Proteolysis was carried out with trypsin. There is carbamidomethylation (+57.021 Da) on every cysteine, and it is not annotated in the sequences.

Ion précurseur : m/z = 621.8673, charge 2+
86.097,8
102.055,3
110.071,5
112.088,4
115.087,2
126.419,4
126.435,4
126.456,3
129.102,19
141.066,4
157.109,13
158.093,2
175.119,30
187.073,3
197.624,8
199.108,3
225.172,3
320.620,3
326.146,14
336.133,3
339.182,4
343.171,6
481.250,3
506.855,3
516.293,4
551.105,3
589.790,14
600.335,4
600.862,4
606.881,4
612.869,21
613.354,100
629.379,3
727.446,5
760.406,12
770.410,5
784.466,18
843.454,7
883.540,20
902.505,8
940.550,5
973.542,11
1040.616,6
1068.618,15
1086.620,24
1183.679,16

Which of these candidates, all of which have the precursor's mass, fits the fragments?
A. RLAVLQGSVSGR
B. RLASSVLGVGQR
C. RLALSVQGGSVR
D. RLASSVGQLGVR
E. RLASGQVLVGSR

B, sequence RLASSVLGVGQR.

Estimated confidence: almost certain
Labelled peaks:
| m/z | ion |
|---|---|
| 86.097 | Imm-L/I |
| 112.088 | Imm-R-NH3 |
| 157.109 | y1-H2O |
| 158.093 | y1-NH3 |
| 175.119 | y1 |
| 343.171 | y3-NH3 |
| 516.293 | y5 |
| 612.869 | p-H2O²⁺ |
| 613.354 | p-NH3²⁺ |
| 629.379 | y6 |
| 727.446 | b7 |
| 784.466 | b8 |
| 883.540 | b9 |
| 902.505 | y9 |
| 940.550 | b10 |
| 973.542 | y10 |
| 1040.616 | a11 |
| 1068.618 | b11 |
| 1086.620 | y11 |